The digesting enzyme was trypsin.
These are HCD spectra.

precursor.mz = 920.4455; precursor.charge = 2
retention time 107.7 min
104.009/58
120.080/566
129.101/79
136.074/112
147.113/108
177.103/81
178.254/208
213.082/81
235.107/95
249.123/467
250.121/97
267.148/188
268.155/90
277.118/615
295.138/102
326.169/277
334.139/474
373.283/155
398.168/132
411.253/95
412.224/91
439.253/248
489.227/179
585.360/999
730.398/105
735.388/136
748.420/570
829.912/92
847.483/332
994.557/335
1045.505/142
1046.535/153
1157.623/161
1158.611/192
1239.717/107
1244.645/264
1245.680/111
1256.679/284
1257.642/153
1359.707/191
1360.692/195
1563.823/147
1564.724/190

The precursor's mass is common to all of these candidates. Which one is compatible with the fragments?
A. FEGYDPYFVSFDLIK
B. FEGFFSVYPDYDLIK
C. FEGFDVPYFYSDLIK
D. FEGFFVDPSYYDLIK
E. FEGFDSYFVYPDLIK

E fits best. Matched fragment ions of the b and y series: 4 for A, 5 for B, 6 for C, 5 for D and 10 for E.

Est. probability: 0.99
Ion assignments: 147.113 (y1), 373.283 (y3), 585.360 (y5), 748.420 (y6), 847.483 (y7), 994.557 (y8), 1157.623 (y9), 1244.645 (y10), 277.118 (b2), 334.139 (b3), 129.101 (y1-H2O), 249.123 (a2), 326.169 (internal-PDL), 398.168 (internal-SYF), 439.253 (internal-PDLI), 120.080 (imm(F)), 136.074 (imm(Y))